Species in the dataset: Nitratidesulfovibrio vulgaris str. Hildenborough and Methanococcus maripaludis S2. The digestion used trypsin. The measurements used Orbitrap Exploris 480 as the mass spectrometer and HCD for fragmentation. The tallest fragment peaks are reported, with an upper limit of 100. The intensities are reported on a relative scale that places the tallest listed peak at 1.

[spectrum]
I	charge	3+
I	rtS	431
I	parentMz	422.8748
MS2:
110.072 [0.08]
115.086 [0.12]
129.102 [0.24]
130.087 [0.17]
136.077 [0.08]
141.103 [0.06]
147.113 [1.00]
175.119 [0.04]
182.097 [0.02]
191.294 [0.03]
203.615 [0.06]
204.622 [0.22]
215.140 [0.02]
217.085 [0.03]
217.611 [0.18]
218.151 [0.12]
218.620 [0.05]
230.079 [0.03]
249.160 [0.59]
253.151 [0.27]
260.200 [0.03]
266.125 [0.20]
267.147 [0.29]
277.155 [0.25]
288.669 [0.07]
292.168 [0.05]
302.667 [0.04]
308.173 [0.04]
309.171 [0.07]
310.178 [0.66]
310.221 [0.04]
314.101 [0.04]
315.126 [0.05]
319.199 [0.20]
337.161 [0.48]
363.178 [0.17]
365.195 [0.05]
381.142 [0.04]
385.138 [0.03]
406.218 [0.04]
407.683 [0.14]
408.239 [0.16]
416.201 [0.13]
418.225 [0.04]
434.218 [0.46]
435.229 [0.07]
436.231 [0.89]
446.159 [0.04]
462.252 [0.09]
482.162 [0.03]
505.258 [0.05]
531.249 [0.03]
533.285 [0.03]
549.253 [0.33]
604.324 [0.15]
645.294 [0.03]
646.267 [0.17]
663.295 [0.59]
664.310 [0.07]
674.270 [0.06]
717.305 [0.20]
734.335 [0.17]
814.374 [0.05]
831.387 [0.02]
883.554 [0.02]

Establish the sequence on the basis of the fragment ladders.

Neutral mass 1265.603 Da (precursor m/z 422.8748, 3+).

y ions, from the C-terminus, starting at water plus a proton (19.018):
y1 147.113: +128.095 = K
y2 218.151: +71.038 = A
y3 319.199: +101.048 = T
y4 434.218: +115.019 = D
y5 549.253: +115.035 = D
y6 663.295: +114.042 = N
y7 734.335: +71.040 = A
y8 831.387: +97.052 = P
Delta mass, final y ion to intact peptide (MH+): 435.22 = a stretch that the mass alone does not identify

b series from the N-terminal end, starting value H+ (1.007):
b 266.125: +265.118 = possibly H + Q (order not shown)
b 337.161: +71.036 = A
b 436.231: +99.070 = V
b 533.285: +97.054 = P
b 604.324: +71.039 = A

What the steps support is <gap 265.118>AVPANDDTAK; they leave the rest open.

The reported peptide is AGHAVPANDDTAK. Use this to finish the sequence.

The gap of 265.118 is AGH, calculated 265.117.
Total: 1265.600 Da calculated, 1265.603 Da from the precursor.

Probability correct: 0.99
Annotation:
147.113: y1
436.231: b5
663.295: y6
337.161: b4
434.218: y4
549.253: y5
267.147: b6(2+)
129.102: y1-H2O
717.305: y7-NH3
319.199: y3
266.125: b3
646.267: y6-NH3
734.335: y7
130.087: y1-NH3
408.239: a5
604.324: b7
407.683: y8-NH3(2+)
416.201: y8(2+)
218.151: y2
110.072: Imm-H
365.195: int(GHAV)
218.620: b5(2+)
308.173: int(HAV)
418.225: b5-H2O
302.667: b7(2+)
230.079: int(ND)
533.285: b6
531.249: y5-H2O
217.085: int(DT)
645.294: y6-H2O
831.387: y8